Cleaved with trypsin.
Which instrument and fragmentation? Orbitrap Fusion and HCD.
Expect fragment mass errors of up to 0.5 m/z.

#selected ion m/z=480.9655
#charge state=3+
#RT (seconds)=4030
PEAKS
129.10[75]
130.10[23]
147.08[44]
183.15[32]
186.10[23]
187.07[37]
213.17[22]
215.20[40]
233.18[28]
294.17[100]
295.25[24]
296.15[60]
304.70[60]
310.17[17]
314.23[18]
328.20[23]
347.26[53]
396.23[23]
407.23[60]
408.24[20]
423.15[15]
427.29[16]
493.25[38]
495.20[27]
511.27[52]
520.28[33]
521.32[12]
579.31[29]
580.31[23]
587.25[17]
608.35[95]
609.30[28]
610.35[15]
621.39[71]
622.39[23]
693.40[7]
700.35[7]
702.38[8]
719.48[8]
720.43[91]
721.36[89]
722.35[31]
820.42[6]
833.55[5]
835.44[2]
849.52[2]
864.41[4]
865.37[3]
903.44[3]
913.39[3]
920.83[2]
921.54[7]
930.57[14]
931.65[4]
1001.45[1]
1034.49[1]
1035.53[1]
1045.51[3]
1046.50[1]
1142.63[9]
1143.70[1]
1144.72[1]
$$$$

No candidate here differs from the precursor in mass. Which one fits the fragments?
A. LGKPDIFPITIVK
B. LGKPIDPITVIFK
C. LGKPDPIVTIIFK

Candidate C.

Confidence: 99%
Peaks accounted for:
  147.08 y(1)
  294.17 y(2)
  407.23 y(3)
  520.28 y(4)
  621.39 y(5)
  720.43 y(6)
  833.55 y(7)
  930.57 y(8)
  1045.51 y(9)
  1142.63 y(10)
  396.23 b(4)
  511.27 b(5)
  608.35 b(6)
  304.70 b(6) 2+
  820.42 b(8)
  921.54 b(9)
  1034.49 b(10)
  129.10 y(1)-H2O
  702.38 y(6)-H2O
  493.25 b(5)-H2O
  903.44 b(9)-H2O
  693.40 a(7)
  408.24 y(3) M+1
  521.32 y(4) M+1
  609.30 b(6) M+1
  622.39 y(5) M+1
  931.65 y(8) M+1
  1035.53 b(10) M+1
  1046.50 y(9) M+1
  1143.70 y(10) M+1